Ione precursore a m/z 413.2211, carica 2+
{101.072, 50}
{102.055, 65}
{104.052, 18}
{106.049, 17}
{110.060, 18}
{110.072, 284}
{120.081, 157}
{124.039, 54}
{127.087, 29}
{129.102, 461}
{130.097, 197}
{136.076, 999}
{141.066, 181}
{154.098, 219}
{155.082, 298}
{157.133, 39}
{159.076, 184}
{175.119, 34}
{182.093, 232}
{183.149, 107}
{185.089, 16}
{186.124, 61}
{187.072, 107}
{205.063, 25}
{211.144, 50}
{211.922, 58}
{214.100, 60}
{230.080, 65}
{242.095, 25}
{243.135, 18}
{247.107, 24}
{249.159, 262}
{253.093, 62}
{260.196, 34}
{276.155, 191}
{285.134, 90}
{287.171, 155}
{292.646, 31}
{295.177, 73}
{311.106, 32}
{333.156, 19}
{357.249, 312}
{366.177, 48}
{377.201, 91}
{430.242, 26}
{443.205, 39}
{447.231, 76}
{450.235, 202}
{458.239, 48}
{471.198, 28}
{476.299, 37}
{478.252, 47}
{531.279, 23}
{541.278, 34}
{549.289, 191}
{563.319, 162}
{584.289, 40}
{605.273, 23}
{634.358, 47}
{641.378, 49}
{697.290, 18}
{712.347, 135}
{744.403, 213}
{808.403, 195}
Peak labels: none made
Plausible peptides: unidentified
Precursor neutral mass: 824.428 Da

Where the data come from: The sample material stems from Bacillus subtilis subsp. subtilis str. 168. Conditions of this sample: strain: 168. Peptides were produced with trypsin as the protease. Analysis was carried out on Q Exactive.